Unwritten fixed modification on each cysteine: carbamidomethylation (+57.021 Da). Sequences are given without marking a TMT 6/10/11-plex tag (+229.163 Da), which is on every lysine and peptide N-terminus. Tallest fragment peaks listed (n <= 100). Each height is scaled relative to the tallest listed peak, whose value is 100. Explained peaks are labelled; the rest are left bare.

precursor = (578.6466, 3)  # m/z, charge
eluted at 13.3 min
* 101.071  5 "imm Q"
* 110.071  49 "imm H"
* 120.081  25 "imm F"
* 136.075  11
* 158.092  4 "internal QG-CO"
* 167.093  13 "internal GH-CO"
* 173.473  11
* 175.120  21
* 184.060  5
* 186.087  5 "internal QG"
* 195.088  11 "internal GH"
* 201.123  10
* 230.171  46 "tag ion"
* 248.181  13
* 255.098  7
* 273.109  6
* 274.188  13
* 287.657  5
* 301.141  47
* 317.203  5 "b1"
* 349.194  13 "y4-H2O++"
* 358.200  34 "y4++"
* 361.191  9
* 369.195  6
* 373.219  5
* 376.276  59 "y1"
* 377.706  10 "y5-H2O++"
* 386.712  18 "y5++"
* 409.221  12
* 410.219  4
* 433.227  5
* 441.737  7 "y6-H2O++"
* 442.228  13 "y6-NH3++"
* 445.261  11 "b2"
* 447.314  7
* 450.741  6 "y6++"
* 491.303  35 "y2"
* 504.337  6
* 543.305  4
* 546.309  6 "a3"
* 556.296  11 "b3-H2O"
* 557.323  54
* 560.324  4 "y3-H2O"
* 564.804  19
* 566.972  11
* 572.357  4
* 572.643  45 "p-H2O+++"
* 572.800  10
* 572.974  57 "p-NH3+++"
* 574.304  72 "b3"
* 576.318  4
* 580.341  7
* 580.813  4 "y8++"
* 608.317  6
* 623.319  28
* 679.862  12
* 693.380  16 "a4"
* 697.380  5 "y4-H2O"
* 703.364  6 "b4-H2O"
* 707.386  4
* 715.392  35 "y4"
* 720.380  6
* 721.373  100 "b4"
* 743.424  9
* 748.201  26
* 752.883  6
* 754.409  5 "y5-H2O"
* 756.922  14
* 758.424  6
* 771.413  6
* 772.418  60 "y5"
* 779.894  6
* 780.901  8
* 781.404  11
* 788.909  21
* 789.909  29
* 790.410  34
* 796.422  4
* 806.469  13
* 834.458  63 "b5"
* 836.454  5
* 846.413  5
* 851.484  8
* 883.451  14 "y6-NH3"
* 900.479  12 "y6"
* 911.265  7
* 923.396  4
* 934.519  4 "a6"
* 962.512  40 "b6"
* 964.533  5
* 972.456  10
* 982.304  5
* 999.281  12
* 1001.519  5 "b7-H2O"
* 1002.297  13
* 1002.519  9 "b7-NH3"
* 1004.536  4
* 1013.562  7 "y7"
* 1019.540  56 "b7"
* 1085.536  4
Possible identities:
* SQEFLQGHSDK, high
Modified residues: only the fixed ones
Molecular formula: C70[13C]8H122N18[15N]2O24
Precursor error: +1.7 ppm
Precursor neutral mass: 1732.918 Da

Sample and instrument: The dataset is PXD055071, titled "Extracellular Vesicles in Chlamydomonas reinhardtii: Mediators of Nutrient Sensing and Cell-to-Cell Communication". Organism of origin: Chlamydomonas reinhardtii. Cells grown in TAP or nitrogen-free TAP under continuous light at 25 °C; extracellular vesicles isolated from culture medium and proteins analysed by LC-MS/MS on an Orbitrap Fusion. Sample conditions: material: extracellular vesicles from culture medium. Cleavage enzyme: trypsin. The peptide ions were fragmented by HCD; the mass spectrometer was Orbitrap Fusion.